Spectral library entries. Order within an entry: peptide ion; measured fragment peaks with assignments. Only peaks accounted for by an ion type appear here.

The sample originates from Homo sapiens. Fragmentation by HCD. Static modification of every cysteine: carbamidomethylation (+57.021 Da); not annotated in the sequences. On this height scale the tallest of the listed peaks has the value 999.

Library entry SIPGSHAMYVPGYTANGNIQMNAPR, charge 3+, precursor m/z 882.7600
136.077 164 imm Y
155.083 137 internal PG
173.130 258 a2
272.174 409 y2
290.152 67 b6²⁺
318.148 106 internal PGY
343.210 215 y3
419.195 107 internal PGYT
457.253 237 y4
588.299 401 y5
716.354 690 y6
781.374 104 b8
793.388 127 y15-H2O²⁺
793.884 286 y15-NH3²⁺
802.391 522 y15²⁺
829.441 190 y7
843.388 708 b17-H2O²⁺
943.489 140 y8
944.440 280 b9
1000.505 488 y9
1025.501 194 b10-H2O
1043.505 999 b10
1097.519 64 y10-NH3
1114.548 597 y10
1168.557 167 y11-NH3
1185.582 227 y11
1197.572 110 b12
1269.602 118 y12-NH3
1286.646 165 y12
1603.774 106 y15
Posterior probability: 99%

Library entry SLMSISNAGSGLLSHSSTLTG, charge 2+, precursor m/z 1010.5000
171.113 213 internal GL
173.129 474 a2
201.124 902 b2
215.139 176 internal TL
314.153 235 b3-H2O
332.165 323 b3
401.187 999 b4-H2O
419.197 550 b4
514.272 348 b5-H2O
702.343 312 y7
789.373 465 y8
804.394 337 b8
902.453 212 y9
1072.570 261 y11
1159.597 170 y12
1216.620 866 y13
1287.667 322 y14
1401.699 362 y15
1471.706 172 y16-NH3
1488.732 926 y16
Posterior probability: 99%

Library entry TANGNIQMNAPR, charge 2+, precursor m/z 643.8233
145.098 275 a2
172.073 77 internal NG
173.093 212 b2
175.120 43 y1
255.147 65 y2-NH3
269.127 27 b3-H2O
272.174 261 y2
286.116 111 internal NGN
343.212 178 y3
344.159 55 b4
399.202 59 internal NGNI
440.189 23 b5-H2O
441.178 191 b5-NH3
457.254 265 y4
549.271 43 y10-NH3²⁺
554.262 87 b6-NH3
571.286 66 b6
588.296 517 y5
699.332 141 y6-NH3
716.356 999 y6
829.440 412 y7
943.489 221 y8
1000.505 373 y9
1097.527 85 y10-NH3
1114.551 287 y10
Posterior probability: 99%